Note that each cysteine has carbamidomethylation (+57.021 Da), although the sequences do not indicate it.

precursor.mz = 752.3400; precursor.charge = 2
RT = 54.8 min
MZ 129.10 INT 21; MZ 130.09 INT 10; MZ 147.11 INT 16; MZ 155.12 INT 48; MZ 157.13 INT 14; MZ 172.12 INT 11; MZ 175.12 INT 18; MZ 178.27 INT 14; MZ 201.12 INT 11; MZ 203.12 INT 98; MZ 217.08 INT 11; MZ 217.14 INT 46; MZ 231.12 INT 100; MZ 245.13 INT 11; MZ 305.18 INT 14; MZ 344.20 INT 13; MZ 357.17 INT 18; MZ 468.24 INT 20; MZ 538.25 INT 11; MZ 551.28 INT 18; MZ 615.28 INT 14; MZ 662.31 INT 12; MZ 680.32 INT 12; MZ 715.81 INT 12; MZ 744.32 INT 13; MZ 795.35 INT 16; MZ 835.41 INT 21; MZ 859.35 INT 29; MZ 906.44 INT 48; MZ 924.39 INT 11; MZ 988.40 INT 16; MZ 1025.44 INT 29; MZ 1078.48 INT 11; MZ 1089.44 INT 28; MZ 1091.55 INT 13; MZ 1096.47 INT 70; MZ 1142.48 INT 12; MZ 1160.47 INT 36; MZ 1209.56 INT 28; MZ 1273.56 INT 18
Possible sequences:
- VMIATEDEM(ox)YSAK (confidence 0.99)
Molecular formula: C63H102N14O24S2
Error: +1.4 ppm
Bond coverage: 10 of 12
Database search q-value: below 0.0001
Residues the ladder does not order: V1-M2, S11-A12
Ions assigned:
y(1)-H2O: 129.10
y(1)-NH3: 130.09
y(1): 147.11
y(2)-NH3: 201.12
a(2): 203.12
internal MI-CO: 217.14
b(2): 231.12
internal MI: 245.13
y(3): 305.18
b(3): 344.20
y(4): 468.24
y(5)-CH4SO: 551.28
y(5): 615.28
y(6)-CH4SO: 680.32
y(6): 744.32
y(7)-CH4SO: 795.35
y(7): 859.35
y(8)-CH4SO: 924.39
y(8): 988.40
y(9)-CH4SO: 1025.44
y(9): 1089.44
y(10)-H2O: 1142.48
y(10): 1160.47
y(11)-CH4SO: 1209.56
y(11): 1273.56

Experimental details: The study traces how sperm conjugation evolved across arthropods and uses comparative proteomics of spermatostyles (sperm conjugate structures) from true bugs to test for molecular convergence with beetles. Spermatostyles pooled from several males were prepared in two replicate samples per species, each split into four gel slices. The proteins underwent trypsin digestion. The mass spectrometer was Orbitrap Fusion Lumos.